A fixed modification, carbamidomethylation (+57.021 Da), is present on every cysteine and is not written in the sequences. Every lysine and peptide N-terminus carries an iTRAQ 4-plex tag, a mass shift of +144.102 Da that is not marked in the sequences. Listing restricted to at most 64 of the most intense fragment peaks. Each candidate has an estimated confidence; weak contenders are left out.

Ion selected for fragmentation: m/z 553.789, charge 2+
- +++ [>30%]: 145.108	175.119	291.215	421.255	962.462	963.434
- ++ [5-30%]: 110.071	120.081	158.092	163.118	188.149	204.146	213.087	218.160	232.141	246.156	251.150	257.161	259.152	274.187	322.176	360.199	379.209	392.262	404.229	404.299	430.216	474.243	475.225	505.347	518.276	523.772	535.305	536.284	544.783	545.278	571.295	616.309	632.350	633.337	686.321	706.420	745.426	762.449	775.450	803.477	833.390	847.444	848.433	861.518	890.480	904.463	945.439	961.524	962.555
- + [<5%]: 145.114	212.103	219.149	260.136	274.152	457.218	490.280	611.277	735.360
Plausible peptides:
- NGASPDFVR (75%)
- something else (25%)
Identified fragments: 175.119 y1 +R, 274.187 y2 +V, 421.255 y3 +F, 536.284 y4 +D, 633.337 y5 +P, 848.433 y8 +GAS, 259.152 b1 +N, 474.243 b4 +GAS, 571.295 b5 +P, 686.321 b6 +D, 833.390 b7 +F, 158.092 y1-NH3, 257.161 y2-NH3, 404.229 y3-NH3, 518.276 y4-H2O, 616.309 y5-NH3, 457.218 b4-NH3, 544.783 precursor-H2O++, 545.278 precursor-NH3++, 213.087 int PD, 120.081 imm(F), 145.108 intact tag

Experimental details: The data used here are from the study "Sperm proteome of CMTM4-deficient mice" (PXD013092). The sample under study is from Mus musculus. Experimental condition: material: sperm; itraq mix: Cmtm4 knockout and wild type. Digestion protease: trypsin. The instrument used was Q Exactive.